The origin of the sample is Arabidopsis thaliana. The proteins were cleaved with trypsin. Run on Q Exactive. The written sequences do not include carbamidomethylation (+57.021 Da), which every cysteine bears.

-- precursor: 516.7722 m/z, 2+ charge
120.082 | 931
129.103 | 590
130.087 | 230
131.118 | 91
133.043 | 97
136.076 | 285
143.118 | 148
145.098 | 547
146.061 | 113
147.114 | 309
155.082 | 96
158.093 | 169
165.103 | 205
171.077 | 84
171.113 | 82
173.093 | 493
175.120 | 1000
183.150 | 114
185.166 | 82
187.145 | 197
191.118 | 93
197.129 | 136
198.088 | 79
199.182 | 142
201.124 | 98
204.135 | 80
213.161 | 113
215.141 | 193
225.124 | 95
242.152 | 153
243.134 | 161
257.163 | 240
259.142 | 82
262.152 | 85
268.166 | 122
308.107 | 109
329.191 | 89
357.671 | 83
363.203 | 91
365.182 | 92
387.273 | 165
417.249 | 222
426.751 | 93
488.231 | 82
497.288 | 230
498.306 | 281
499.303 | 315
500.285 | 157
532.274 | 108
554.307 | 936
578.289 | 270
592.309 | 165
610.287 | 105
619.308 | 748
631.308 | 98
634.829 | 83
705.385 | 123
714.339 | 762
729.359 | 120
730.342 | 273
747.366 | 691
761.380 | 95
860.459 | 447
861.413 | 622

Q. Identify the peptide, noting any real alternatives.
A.
- ATLQSDIER | 0.99

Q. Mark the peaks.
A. 145.10 -> a2, 155.08 -> b2-H2O, 158.09 -> y1-NH3, 173.09 -> b2, 175.12 -> y1, 268.17 -> b3-H2O, 365.18 -> y6-H2O++, 417.25 -> y3, 532.27 -> y4, 619.31 -> y5, 729.36 -> y6-H2O, 730.34 -> y6-NH3, 747.37 -> y6, 860.46 -> y7